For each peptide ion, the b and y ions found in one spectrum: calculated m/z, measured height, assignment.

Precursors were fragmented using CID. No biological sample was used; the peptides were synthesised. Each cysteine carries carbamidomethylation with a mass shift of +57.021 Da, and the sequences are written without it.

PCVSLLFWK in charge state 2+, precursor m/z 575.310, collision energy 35
258.0907;441 b2,
297.1759;3 y4^2,
333.1921;178 y2,
357.1591;209 b3,
397.2340;1 y6^2,
444.1911;51 b4,
480.2605;245 y3,
526.7835;67 y8^2,
557.2752;83 b5,
593.3446;123 y4,
670.3593;108 b6,
706.4286;93 y5,
793.4607;728 y6,
817.4277;144 b7,
892.5291;999 y7,
1003.5070;62 b8,
1052.5597;315 y8

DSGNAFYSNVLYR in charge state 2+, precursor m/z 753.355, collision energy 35
260.0877;3 b3,
338.1823;274 y2,
374.1306;77 b4,
376.2085;7 y6^2,
445.1678;305 b5,
451.2664;324 y3,
531.2744;17 y8^2,
550.3348;96 y4,
592.2361;305 b6,
623.8144;57 y10^2,
652.3251;153 y11^2,
664.3777;165 y5,
695.8411;29 y12^2,
842.3315;72 b8,
914.4730;999 y7,
956.3745;26 b9,
1055.4429;197 b10,
1061.5415;778 y8,
1132.5786;227 y9,
1168.5270;232 b11,
1303.6429;10 y11,
1331.5902;127 b12

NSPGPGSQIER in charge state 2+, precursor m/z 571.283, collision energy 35
175.1190;4 y1,
202.0822;11 b2,
299.1350;3 b3,
304.1616;7 y2,
316.6718;1 y5^2,
345.1825;1 y6^2,
356.1565;6 b4,
393.7089;31 y7^2,
417.2456;5 y3,
422.2196;5 y8^2,
453.2092;1 b5,
470.7460;999 y9^2,
510.2307;4 b6,
514.2620;45 y10^2,
545.3042;17 y4,
597.2627;2 b7,
632.3362;6 y5,
689.3577;4 y6,
725.3213;2 b8,
786.4105;39 y7,
838.4053;3 b9,
843.4319;19 y8,
940.4847;78 y9,
967.4479;4 b10,
1027.5167;1 y10

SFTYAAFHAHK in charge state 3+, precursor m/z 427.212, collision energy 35
147.1128;7 y1,
235.1077;202 b2,
284.1717;3 y2,
320.1717;4 y5^2,
336.1554;25 b3,
355.2088;14 y3,
355.6903;14 y6^2,
391.2088;35 y7^2,
472.7405;119 y8^2,
492.2677;4 y4,
499.2187;4 b4,
523.2643;999 y9^2,
567.2618;13 b10^2,
570.2559;1 b5,
596.7985;33 y10^2,
639.3362;2 y5,
641.2930;1 b6,
710.3733;1 y6,
781.4104;2 y7

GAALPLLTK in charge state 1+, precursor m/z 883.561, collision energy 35
313.1870;27 b4,
361.2445;58 y3,
410.2398;77 b5,
474.3286;12 y4,
523.3239;357 b6,
571.3813;999 y5,
636.4079;325 b7,
684.4655;104 y6,
737.4556;201 b8,
755.5026;126 y7,
826.5397;11 y8

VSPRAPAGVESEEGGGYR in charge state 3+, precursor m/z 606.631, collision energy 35
175.1190;46 y1,
187.1077;113 b2,
198.1055;21 y3^2,
255.1270;43 y5^2,
256.1530;29 b5^2,
284.1605;53 b3,
319.6483;48 y6^2,
338.1823;125 y2,
340.1979;64 b7^2,
368.7086;104 b8^2,
384.1696;34 y7^2,
395.2037;139 y3,
418.2429;193 b9^2,
427.6856;119 y8^2,
440.2616;95 b4,
452.2252;246 y4,
482.7642;311 b10^2,
492.2069;310 y9^2,
509.2467;866 y5,
511.2987;248 b5,
526.2802;274 b11^2,
541.7411;245 y10^2,
570.2518;839 y11^2,
590.8015;999 b12^2,
605.7704;5 y12^2,
638.2892;626 y6,
654.2968;89 y13^2,
655.3228;820 b13^2,
679.3886;221 b7,
683.8335;334 b14^2,
712.3442;204 b15^2,
736.4100;312 b8,
740.8550;153 b16^2,
767.3318;305 y7,
816.3923;490 y16^2,
822.3867;326 b17^2,
835.4785;351 b9,
854.3639;589 y8,
859.9083;95 y17^2,
964.5211;150 b10,
983.4065;166 y9,
1051.5531;23 b11,
1082.4749;12 y10,
1139.4963;16 y11,
1180.5957;8 b12,
1210.5334;12 y12

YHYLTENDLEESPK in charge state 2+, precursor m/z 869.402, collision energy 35
244.1656;5 y2,
301.1295;409 b2,
331.1976;61 y3,
409.2005;3 y7^2,
460.2402;51 y4,
464.1928;506 b3,
575.2642;4 b9^2,
577.2769;162 b4,
581.2672;2 y10^2,
589.2828;47 y5,
637.8091;1 y11^2,
678.3246;84 b5,
702.3668;90 y6,
704.3068;10 b11^2,
719.3408;13 y12^2,
787.8703;251 y13^2,
796.3492;11 b13^2,
807.3672;102 b6,
817.3938;60 y7,
921.4101;34 b7,
931.4367;199 y8,
1036.4370;66 b8,
1060.4794;249 y9,
1149.5211;52 b9,
1161.5270;624 y10,
1274.6111;532 y11,
1278.5637;84 b10,
1407.6063;131 b11,
1437.6744;999 y12,
1494.6383;72 b12

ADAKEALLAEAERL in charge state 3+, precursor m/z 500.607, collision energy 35
187.0713;24 b2,
209.1264;2 y3^2,
244.6450;10 y4^2,
258.1085;6 b3,
258.1266;6 b5^2,
288.2030;113 y2,
293.6452;1 b6^2,
309.1663;82 y5^2,
344.6848;518 y6^2,
350.1872;27 b7^2,
386.2034;39 b4,
401.2269;234 y7^2,
406.7292;542 b8^2,
417.2456;514 y3,
442.2478;999 b9^2,
457.7689;73 y8^2,
488.2827;871 y4,
506.7691;161 b10^2,
515.2460;14 b5,
542.2877;550 b11^2,
586.2831;53 b6,
606.8090;130 b12^2,
617.3253;809 y5,
621.8563;13 y11^2,
657.3748;78 y12^2,
684.8595;830 b13^2,
688.3624;382 y6,
699.3672;357 b7,
714.8883;17 y13^2,
801.4465;21 y7,
812.4512;519 b8,
883.4883;162 b9,
1012.5309;5 b10

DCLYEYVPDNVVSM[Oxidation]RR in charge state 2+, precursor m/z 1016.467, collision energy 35
331.2201;4 y2,
389.1489;18 b3,
478.2555;1 y3,
545.2771;23 y9^2,
552.2123;18 b4,
565.2875;4 y4,
594.8113;8 y10^2,
664.3559;11 y5,
676.3430;106 y11^2,
681.2549;34 b5,
740.8643;7 y12^2,
763.4243;9 y6,
844.3182;114 b6,
877.4672;330 y7,
943.3866;204 b7,
958.9533;999 y15^2,
992.4942;14 y8,
1040.4393;15 b8,
1089.5470;35 y9,
1155.4663;34 b9,
1188.6154;3 y10,
1351.6787;4 y11,
1368.5776;4 b11,
1467.6461;6 b12,
1554.6781;1 b13,
1643.7847;1 y13,
1857.8146;16 b15

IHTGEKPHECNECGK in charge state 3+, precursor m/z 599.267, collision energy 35
204.1343;7 y2,
205.1133;1 b4^2,
251.1503;180 b2,
352.1979;25 b3,
364.1649;21 y3,
382.2085;2 b7^2,
409.2194;2 b4,
448.6655;6 y7^2,
450.7379;7 b8^2,
493.2075;6 y4,
515.2593;5 b9^2,
538.2620;37 b5,
565.7213;37 y9^2,
595.2746;1 b10^2,
629.7688;63 y10^2,
666.3569;5 b6,
694.2901;7 y11^2,
716.8173;17 b12^2,
722.8008;241 y12^2,
763.4097;10 b7,
767.2811;25 y6,
773.3246;999 y13^2,
796.8326;30 b13^2,
825.3434;32 b14^2,
841.8541;10 y14^2,
896.3237;20 y7,
900.4686;3 b8,
1029.5112;1 b9,
1033.3826;3 y8,
1130.4353;24 y9,
1189.5419;1 b10

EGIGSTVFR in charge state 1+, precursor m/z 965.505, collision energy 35
300.1554;4 b3,
322.1874;15 y2,
357.1768;14 b4,
421.2558;37 y3,
444.2089;6 b5,
522.3035;26 y4,
545.2566;9 b6,
609.3355;41 y5,
644.3250;19 b7,
666.3569;33 y6,
779.4410;27 y7,
791.3934;7 b8,
836.4625;999 y8

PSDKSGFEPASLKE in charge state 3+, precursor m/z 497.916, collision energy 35
148.0604;54 y1,
185.0921;29 b2,
195.1234;14 y3^2,
258.1266;19 b5^2,
274.1579;9 y5^2,
276.1554;99 y2,
286.6374;1 b6^2,
300.1190;54 b3,
322.6843;698 y6^2,
360.1716;41 b7^2,
387.2056;9 y7^2,
389.2395;64 y3,
424.6929;581 b8^2,
428.2140;76 b4,
473.2193;121 b9^2,
476.2715;264 y4,
489.2505;43 y9^2,
508.7378;16 b10^2,
515.2460;27 b5,
547.3086;169 y5,
552.2538;92 b11^2,
572.2675;23 b6,
596.8140;63 y11^2,
608.7958;186 b12^2,
644.3614;999 y6,
654.3275;291 y12^2,
672.8433;392 b13^2,
697.8436;318 y13^2,
719.3359;119 b7,
773.4039;35 y7,
848.3785;519 b8,
920.4724;13 y8,
945.4312;3 b9,
977.4938;10 y9,
1016.4683;10 b10,
1064.5259;19 y10,
1103.5004;17 b11,
1216.5845;27 b12

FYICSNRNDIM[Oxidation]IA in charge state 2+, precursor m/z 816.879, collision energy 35
311.1390;18 b2,
350.1744;67 y3,
424.2231;18 b3,
463.2585;20 y4,
471.2185;6 b7^2,
525.2559;6 y9^2,
528.2400;12 b8^2,
578.2854;13 y5,
584.2537;11 b4,
605.2712;14 y10^2,
642.2955;56 b10^2,
661.8132;66 y11^2,
671.2858;22 b5,
692.3284;20 y6,
715.8132;999 b11^2,
743.3448;24 y12^2,
772.3552;679 b12^2,
785.3287;100 b6,
848.4294;16 y7,
941.4298;32 b7,
962.4724;15 y8,
1049.5044;37 y9,
1055.4728;24 b8,
1170.4996;39 b9,
1209.5350;52 y10,
1283.5837;223 b10,
1322.6191;13 y11,
1430.6191;33 b11,
1485.6825;1 y12